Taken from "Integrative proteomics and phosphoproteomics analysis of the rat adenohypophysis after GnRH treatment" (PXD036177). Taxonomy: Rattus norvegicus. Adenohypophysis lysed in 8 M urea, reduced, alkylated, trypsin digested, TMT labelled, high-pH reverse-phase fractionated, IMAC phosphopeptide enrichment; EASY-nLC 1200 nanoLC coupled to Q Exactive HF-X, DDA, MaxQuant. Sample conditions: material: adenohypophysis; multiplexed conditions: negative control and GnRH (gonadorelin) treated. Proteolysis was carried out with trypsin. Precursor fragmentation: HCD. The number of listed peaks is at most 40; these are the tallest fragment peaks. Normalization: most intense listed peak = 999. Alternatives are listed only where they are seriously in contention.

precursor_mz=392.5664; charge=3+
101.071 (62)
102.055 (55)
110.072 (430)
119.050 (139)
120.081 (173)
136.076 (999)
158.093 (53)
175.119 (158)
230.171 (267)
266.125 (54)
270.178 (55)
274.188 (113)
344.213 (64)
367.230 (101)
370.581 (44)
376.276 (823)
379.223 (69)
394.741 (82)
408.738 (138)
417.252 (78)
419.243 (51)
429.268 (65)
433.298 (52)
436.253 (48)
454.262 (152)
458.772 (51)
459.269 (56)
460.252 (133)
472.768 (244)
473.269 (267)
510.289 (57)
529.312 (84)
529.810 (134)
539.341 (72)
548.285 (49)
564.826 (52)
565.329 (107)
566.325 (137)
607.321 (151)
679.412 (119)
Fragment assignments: immonium E at 102.055 | y1-NH3 at 158.093 | y1 at 175.119 | cleaved tag at 230.171 | b4^2 at 379.223 | y3 at 419.243 | y4 at 548.285
Top hit: (tmt)-RLEEIMR
Certainty: probable, 90%
Alternatives: -
Molecular formula: C47[13C]4H91N14[15N]O14S; Calculated mass: 1174.6695 Da; Error: +6.7 ppm; Intensity explained: 12%; Backbone bonds with an ion: 3 of 6; Residues the ladder does not order: R1-E3, I5-M6